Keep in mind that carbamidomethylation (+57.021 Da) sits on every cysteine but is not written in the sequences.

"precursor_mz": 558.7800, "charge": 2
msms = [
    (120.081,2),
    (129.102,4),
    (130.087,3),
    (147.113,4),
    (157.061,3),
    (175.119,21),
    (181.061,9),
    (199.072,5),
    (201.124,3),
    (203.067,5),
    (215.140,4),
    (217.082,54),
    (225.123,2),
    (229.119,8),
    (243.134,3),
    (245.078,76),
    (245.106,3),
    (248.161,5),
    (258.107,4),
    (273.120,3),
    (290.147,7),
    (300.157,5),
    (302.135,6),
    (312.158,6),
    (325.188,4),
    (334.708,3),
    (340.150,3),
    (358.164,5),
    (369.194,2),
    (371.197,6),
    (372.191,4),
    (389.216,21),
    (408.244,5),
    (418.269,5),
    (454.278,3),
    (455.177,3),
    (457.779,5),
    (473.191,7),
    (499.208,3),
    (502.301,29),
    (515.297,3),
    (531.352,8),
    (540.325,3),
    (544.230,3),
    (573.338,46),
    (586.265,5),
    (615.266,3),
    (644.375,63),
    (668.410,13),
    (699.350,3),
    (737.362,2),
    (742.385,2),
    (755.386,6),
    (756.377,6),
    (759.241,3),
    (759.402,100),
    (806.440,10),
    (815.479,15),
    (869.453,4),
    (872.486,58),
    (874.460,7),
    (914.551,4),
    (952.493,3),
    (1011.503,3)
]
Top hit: DELDAAIVDR (confidence 99%)
Modified residues: none; Molecular formula: C46H77N13O19; Monoisotopic mass: 1115.5459 Da; Bond coverage: 8 of 9; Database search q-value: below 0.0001; Species: Caenorhabditis elegans; Precursor neutral mass: 1115.545 Da
Fragment assignments: 175.119 y1; 290.147 y2; 389.216 y3; 502.301 y4; 573.338 y5; 644.375 y6; 759.402 y7; 872.486 y8; 245.078 b2; 358.164 b3; 473.191 b4; 544.230 b5; 615.266 b6; 273.120 y2-NH3; 372.191 y3-NH3; 340.150 b3-H2O; 455.177 b4-H2O; 217.082 a2; 201.124 int(LD-CO); 215.140 int(EL-CO); 225.123 int(EL-H2O); 229.119 int(LD); 243.134 int(EL); 258.107 int(DAA); 300.157 int(LDA); 371.197 int(LDAA)

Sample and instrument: Species of origin: Caenorhabditis elegans. Sample details: material: whole body; genotype: wild type; treatment: Escherichia coli OP50 (control); time: 12 h post L4 (young adult); medium: peptone-free medium plates. The proteins were cleaved with trypsin. Instrument and fragmentation method: Orbitrap Fusion Lumos, HCD.